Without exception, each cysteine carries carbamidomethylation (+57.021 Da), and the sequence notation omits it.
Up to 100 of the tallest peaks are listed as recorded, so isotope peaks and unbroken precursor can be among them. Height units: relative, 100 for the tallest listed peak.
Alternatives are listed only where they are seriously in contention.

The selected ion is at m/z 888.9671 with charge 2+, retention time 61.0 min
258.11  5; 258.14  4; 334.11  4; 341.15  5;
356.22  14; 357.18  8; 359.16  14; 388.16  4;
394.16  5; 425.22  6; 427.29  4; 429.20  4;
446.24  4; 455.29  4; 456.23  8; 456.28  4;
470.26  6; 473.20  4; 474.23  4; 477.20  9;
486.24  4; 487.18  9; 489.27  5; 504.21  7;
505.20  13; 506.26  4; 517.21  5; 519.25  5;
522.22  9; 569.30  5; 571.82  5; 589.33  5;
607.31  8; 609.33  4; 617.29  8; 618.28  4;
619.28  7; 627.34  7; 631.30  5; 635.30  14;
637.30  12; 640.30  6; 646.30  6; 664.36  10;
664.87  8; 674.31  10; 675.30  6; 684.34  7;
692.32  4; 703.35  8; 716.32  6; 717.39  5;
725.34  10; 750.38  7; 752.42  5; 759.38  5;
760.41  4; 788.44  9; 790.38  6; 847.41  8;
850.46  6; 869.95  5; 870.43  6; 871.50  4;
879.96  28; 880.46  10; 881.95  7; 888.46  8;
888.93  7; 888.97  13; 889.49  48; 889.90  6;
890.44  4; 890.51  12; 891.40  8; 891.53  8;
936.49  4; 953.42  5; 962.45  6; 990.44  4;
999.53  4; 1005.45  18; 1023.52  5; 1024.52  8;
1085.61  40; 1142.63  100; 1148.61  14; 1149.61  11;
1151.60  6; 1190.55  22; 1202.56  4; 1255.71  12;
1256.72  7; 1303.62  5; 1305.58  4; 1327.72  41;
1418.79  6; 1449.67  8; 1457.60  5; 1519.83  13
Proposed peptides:
- QETYLGPVTWNSLLR - 0.90
Modified residues: none
Monoisotopic mass: 1775.9206 Da
Mass error: -0.6 ppm
Matched intensity: 39%
Backbone bonds with an ion: 6 of 14
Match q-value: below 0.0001
Measured neutral mass: 1775.920 Da
Stretches of unproven order: Q1-E2, P7-T9, W10-R15
What each peak is:
mz,ion
258.11,b(2)
341.15,b(3)-H2O
359.16,b(3)
388.16,internal-WNS
504.21,b(4)-H2O
505.20,b(4)-NH3
522.22,b(4)
571.82,y(10)^2
607.31,a(5)
617.29,b(5)-H2O
618.28,b(5)-NH3
635.30,b(5)
674.31,b(6)-H2O
675.30,b(6)-NH3
692.32,b(6)
760.41,y(13)^2
788.44,y(6)
870.43,b(8)-H2O
879.96,prec-H2O^2
880.46,prec-H2O^2 isotope
888.97,prec^2
1085.61,y(9)
1142.63,y(10)
1255.71,y(11)
1256.72,y(11) isotope
1418.79,y(12)
1519.83,y(13)

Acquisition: Taxonomy: Arabidopsis thaliana. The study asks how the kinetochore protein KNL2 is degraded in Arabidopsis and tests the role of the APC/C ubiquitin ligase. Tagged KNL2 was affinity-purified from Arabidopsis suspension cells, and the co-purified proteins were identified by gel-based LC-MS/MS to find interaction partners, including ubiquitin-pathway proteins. Sample conditions: extract: IgG bead affinity purification, in-gel tryptic digest. The proteins underwent trypsin digestion. Spectrometer: maXis.